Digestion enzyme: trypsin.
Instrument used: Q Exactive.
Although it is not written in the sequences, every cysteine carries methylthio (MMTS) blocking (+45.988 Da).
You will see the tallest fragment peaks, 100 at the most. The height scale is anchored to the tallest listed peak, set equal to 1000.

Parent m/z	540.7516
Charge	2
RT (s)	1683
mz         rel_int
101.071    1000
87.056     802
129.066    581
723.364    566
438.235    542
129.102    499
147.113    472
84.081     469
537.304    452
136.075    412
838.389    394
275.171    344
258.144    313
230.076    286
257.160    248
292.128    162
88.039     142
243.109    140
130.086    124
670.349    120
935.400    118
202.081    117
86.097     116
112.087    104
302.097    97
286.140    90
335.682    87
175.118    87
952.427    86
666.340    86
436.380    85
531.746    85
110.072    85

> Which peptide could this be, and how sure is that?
{"GANDGEVYQK": 0.99}

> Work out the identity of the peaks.
84.081  imm K-NH3
87.056  imm N
88.039  imm D
101.071  a2
129.066  b2
129.102  y1-H2O
130.086  y1-NH3
136.075  imm Y
147.113  y1
202.081  int ND-CO
230.076  int ND
243.109  b3
257.160  y2-H2O
258.144  y2-NH3
275.171  y2
286.140  int GEV
292.128  int YQ
302.097  int DGE
438.235  y3
531.746  precursor-H2O^2
537.304  y4
666.340  y5
723.364  y6
838.389  y7
935.400  y8-NH3
952.427  y8

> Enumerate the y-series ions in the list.
y1, y2, y3, y4, y5, y6, y7 and y8.

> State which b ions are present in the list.
b2 and b3.

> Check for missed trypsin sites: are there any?
No, none.

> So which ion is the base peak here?
The peak at m/z 101.071 belongs to a2, i.e. the first 2 residues (GA), charge 1+, minus CO.